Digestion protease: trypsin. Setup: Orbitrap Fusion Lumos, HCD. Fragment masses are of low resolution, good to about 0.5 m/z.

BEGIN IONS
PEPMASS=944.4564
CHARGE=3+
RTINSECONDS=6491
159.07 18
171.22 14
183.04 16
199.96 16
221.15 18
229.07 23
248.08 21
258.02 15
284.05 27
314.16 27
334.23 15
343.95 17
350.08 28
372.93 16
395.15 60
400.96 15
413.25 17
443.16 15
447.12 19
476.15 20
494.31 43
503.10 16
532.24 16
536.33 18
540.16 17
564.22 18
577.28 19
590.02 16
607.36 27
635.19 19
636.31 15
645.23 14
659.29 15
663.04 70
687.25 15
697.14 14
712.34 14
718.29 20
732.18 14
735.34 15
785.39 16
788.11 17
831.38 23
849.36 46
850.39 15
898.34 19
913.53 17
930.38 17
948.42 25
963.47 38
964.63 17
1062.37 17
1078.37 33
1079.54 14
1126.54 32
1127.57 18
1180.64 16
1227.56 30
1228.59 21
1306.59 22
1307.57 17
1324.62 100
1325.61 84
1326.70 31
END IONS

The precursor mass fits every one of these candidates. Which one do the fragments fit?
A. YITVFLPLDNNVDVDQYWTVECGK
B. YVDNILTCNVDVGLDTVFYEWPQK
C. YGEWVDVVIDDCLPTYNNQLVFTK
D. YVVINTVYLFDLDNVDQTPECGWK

Option C.

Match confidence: 99%
Fragment ions: y2 (248.08), y3 (395.15), y4 (494.31), y5 (607.36), y6 (735.34), y8 (963.47), y9 (1126.54), y10 (1227.56), y11 (1324.62), y11(2+) (663.04), b2 (221.15), b3 (350.08), b5 (635.19), b8 (948.42), b6-H2O (732.18), b8-H2O (930.38), y7-H2O or b7-H2O (831.38), b7 or y7 (849.36), y11-H2O or y22(2+) (1306.59), imm W (159.07), y8 isotope (964.63), y9 isotope (1127.57), y10 isotope (1228.59), y11 isotope (1325.61)